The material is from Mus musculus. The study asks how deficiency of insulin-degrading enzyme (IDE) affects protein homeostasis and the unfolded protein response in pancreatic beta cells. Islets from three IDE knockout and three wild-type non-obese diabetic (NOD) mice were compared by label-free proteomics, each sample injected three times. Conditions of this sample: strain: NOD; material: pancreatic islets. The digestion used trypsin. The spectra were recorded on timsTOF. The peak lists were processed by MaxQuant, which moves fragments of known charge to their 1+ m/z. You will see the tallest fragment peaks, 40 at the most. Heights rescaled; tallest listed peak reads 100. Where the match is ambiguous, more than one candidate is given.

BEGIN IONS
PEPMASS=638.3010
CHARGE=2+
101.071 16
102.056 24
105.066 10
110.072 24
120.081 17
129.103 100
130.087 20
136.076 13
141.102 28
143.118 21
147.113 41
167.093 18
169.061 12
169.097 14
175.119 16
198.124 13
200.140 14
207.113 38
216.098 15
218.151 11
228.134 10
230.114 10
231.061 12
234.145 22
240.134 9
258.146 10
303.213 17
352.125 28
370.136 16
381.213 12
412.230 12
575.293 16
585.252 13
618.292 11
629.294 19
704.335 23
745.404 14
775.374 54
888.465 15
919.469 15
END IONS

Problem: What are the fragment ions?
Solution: [(147.113, "y1"), (218.151, "y2"), (412.230, "y3"), (575.293, "y4"), (704.335, "y5"), (775.374, "y6"), (888.465, "y7"), (129.103, "y1-H2O"), (130.087, "y1-NH3"), (200.140, "y2-H2O"), (169.061, "b2-H2O"), (370.136, "b5-H2O"), (102.056, "a1"), (216.098, "a3"), (629.294, "precursor-H2O++"), (240.134, "int(GSL-H2O)"), (258.146, "int(GSL)"), (110.072, "imm. H"), (136.076, "imm. Y")]

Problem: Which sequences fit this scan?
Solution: EGGGSLAEYH[Carbamidomethyl]AK, 90%

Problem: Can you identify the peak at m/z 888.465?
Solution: The peak at m/z 888.465 belongs to y7, i.e. the last 7 residues (LAEYHAK), charge 1+.